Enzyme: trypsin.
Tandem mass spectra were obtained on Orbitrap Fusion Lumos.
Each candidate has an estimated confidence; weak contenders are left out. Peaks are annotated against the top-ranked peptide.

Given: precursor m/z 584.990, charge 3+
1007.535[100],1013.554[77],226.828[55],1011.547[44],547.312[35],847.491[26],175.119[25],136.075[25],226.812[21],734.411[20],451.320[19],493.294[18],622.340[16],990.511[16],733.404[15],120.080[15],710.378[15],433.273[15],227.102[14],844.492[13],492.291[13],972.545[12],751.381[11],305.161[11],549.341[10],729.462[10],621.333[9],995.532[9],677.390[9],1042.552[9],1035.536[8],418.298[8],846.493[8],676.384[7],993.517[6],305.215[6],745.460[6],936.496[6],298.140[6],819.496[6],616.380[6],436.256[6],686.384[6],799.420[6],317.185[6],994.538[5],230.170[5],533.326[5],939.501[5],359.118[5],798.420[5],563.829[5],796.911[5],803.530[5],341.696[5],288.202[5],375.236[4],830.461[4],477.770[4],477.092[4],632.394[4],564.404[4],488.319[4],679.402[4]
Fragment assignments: 175.119 [y1 +R]; 288.202 [y2 +I]; 375.236 [y3 +S]; 488.319 [y4 +L]; 616.380 [y5 +Q]; 729.462 [y6 +L]; 844.492 [y7 +D]; 972.545 [y8 +Q]; 433.273 [b1 +(+304.21)-Q]; 547.312 [b2 +N]; 710.378 [b3 +Y]; 477.770 [y8-H2O 2+]; 136.075 [Y immonium]; 305.215 [cleaved tag]
Call: (+304.21)-QNYAQDLQLSIR
Assignment confidence: secure, 99%
Modified residues: a TMTpro tag on the N-terminus
Calculated monoisotopic mass: 1751.9491 Da
Intensity explained: 21%
Bonds covered: 11 of 11
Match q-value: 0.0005
Precursor neutral mass: 1751.948 Da
Order not fixed by the main ion series: none
Probable co-eluting peptide: (+304.21)-IEEGLFR (2+, m/z 584.34): 492.291 [y4]; 621.333 [y5]; 676.384 [b3]; 733.404 [b4]; 846.493 [b5]